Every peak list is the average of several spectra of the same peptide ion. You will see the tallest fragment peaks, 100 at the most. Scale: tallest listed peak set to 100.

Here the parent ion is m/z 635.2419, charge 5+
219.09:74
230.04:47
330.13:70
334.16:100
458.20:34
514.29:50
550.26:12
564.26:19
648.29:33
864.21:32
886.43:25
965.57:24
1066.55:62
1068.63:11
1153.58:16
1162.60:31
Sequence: SMDMTQPEGEHSAHEGM(ox)EGMDMSHAESAH
Chance of being right: 0.20
Alternative assignments: SMDMTQPEGEHSAHEGMEGM(ox)DMSHAESAH - 0.20; SMDMTQPEGEHSAHEGMEGMDM(ox)SHAESAH - 0.15; other - 0.45
The peaks do not settle the modification site.
Ion assignments for the leading candidate: [(219.09, "b2"), (334.16, "b3"), (514.29, "y5"), (886.43, "y16 2+"), (965.57, "y18 2+")]

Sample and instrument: Species: Escherichia coli. MS2 fragmentation method: HCD. Fragments were measured at unit resolution, so match them within 0.5 m/z.